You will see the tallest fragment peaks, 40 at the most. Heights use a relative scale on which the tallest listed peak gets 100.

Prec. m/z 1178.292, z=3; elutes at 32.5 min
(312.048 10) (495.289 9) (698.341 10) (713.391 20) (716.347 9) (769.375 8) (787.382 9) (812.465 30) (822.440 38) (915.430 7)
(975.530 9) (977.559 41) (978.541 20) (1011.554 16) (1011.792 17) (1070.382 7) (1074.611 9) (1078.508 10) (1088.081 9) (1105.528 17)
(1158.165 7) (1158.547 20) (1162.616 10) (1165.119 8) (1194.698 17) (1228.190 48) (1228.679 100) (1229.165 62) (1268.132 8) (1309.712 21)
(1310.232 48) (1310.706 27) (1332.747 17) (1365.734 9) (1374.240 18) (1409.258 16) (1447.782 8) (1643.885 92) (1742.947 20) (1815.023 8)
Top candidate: GLSDETLAQYPLAGGVFAVPVDVAGQPQHEVRLV, 0.90
Chemical formula: C159H250N42O49; Monoisotopic mass: 3531.8362 Da; Matched intensity: 44%; Bond coverage: 10 of 33; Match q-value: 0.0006; Protein: D-xylonolactone lactonase (xylC, Q9A9Z1); Residues: 256-289; Protein's organism: Caulobacter vibrioides
Labelled peaks: b7-H2O = 698.341 | b7 = 716.347 | b8-H2O = 769.375 | b8 = 787.382 | y15^2 = 822.440 | b9 = 915.430 | y8 = 977.559 | b10 = 1078.508 | b11-NH3 = 1158.547 | y10 = 1162.616 | y24^2 = 1228.190 | y25^2 = 1309.712 | y12 = 1332.747 | y27^2 = 1409.258 | y13 = 1447.782 | y15 = 1643.885 | y16 = 1742.947

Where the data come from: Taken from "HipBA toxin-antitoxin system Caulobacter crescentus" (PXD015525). The analysed material came from Caulobacter vibrioides NA1000. Sample conditions: strain: NA1000; material: cells; genotype: wild type; time: exponential phase; medium: PYE; extract: SCX fraction, IMAC phosphopeptide enrichment. The peptides come from proteins digested with trypsin. Acquired on Q Exactive with HCD.